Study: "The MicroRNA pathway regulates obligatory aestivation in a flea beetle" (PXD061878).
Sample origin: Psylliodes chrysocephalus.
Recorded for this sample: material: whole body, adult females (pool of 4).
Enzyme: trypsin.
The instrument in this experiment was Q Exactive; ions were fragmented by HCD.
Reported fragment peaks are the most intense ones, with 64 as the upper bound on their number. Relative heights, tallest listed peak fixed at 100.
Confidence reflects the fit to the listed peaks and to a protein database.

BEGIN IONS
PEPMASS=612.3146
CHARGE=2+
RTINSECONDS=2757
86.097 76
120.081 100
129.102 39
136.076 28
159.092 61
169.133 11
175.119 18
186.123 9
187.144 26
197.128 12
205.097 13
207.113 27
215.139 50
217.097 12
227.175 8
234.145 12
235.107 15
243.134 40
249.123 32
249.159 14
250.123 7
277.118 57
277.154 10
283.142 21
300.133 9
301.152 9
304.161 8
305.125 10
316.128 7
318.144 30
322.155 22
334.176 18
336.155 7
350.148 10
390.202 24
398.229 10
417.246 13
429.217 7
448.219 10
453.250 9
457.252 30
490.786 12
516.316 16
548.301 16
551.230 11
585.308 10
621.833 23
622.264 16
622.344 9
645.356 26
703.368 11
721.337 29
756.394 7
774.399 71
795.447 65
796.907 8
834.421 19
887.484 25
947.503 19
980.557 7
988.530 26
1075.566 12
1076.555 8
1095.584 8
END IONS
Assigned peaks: y2 +SK (234.145); y5 +SDD (551.230); y6 +A (622.264); y7 +V (721.337); y8 +L (834.421); y9 +L (947.503); y10 +E (1076.555); b2 +FE (277.118); b3 +L (390.202); y1-H2O (129.102); a2 (249.123); immonium L/I (86.097); immonium F (120.081)
Call: FELLVASDDSK
Assignment confidence: 99%
Precursor mass error: +5.3 ppm
Explained intensity: 32%
Cleavages seen: 7 of 10
Protein match: P-type domain-containing protein (PSYICH_LOCUS518, A0A9P0G2X7)